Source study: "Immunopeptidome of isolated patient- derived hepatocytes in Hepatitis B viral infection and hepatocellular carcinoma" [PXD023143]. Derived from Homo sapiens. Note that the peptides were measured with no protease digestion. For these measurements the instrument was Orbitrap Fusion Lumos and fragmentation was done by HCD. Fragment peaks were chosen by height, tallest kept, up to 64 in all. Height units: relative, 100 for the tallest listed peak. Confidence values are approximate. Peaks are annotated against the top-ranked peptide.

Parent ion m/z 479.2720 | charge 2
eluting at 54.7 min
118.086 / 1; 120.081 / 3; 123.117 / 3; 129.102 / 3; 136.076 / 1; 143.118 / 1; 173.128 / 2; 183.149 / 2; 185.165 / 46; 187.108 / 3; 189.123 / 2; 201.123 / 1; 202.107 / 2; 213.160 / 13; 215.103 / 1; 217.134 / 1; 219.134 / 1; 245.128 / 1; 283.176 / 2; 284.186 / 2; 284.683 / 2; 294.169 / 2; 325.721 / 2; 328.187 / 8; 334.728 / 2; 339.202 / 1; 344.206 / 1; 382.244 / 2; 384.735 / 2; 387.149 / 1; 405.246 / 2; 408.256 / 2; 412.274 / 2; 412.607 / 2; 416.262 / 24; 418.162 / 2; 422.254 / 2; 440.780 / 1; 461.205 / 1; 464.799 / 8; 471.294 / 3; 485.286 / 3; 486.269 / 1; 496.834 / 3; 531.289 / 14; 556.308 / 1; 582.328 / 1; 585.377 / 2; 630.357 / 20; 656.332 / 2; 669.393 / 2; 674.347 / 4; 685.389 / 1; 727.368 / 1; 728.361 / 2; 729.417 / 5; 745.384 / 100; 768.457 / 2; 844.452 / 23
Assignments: y5 (630.357), y6 +D (745.384), y7 +V (844.452), b2 +LV (213.160), b3 +D (328.187), y6-H2O (727.368), y6-NH3 (728.361), a2 (185.165), int VD-CO (187.108), int VD (215.103)
Call: LVDLDRNL - 80%; else LVDARDVGL - 5%